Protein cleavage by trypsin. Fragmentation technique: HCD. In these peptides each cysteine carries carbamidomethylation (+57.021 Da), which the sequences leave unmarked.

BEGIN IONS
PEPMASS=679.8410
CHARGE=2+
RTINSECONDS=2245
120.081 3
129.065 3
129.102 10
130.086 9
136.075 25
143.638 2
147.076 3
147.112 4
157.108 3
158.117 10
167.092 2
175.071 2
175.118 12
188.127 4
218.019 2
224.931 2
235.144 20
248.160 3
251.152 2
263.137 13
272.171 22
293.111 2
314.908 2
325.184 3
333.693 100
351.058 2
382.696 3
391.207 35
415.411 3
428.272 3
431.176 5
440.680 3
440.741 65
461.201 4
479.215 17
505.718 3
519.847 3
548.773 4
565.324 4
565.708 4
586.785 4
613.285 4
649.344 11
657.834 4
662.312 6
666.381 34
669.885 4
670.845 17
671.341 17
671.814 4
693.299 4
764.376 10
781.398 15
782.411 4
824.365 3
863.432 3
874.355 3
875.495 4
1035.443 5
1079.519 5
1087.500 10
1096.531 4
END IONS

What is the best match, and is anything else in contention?
VYTDVN[+0.9840]THRPR (99%)

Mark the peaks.
333.693 y5^2
440.741 y7^2
391.207 y6^2
666.381 y5
136.075 immonium Y
272.171 y2
235.144 a2
671.341 precursor-NH3^2
670.845 precursor-H2O^2
479.215 b4
781.398 y6
263.137 b2
175.118 y1
649.344 y5-NH3
764.376 y6-NH3
1087.500 b9
1079.519 y9-NH3
431.176 internal TDVN[+0.9840]
565.324 y4
693.299 b6
461.201 b4-H2O
548.773 y9^2
1096.531 y9
863.432 y7-NH3
325.184 y5-NH3^2
428.272 y3
382.696 y6-NH3^2
157.108 y1-H2O